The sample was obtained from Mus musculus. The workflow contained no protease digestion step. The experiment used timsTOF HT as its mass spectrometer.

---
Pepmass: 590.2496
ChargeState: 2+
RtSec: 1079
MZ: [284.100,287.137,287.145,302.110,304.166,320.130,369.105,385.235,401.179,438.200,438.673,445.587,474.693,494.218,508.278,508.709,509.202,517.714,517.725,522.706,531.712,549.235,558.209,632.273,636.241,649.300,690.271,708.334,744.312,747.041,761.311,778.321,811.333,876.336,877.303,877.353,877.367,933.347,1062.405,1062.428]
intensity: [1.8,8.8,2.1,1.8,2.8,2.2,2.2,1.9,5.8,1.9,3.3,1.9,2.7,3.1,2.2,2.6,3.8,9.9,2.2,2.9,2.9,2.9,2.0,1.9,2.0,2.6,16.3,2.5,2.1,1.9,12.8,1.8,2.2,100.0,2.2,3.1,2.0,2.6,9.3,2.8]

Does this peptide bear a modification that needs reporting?
The answer is no.

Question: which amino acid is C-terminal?
Valine, i.e. V.

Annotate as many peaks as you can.
mz,ion
304.166,y2 +WV
401.179,b3 +DER
690.271,b6 +SSD
761.311,b7 +A
876.336,b8 +D
438.673,b8 2+
531.712,b9 2+ +W
522.706,b9-H2O 2+

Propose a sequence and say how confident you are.
DERSSDADWV, 99%

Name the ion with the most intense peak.
m/z: 876.336 | Ion: b8 | Description: the first 8 residues (DERSSDAD), charge 1+

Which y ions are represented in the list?
y2.

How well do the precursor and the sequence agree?
That is an error of +0.6 ppm, since the calculated m/z is 590.2493.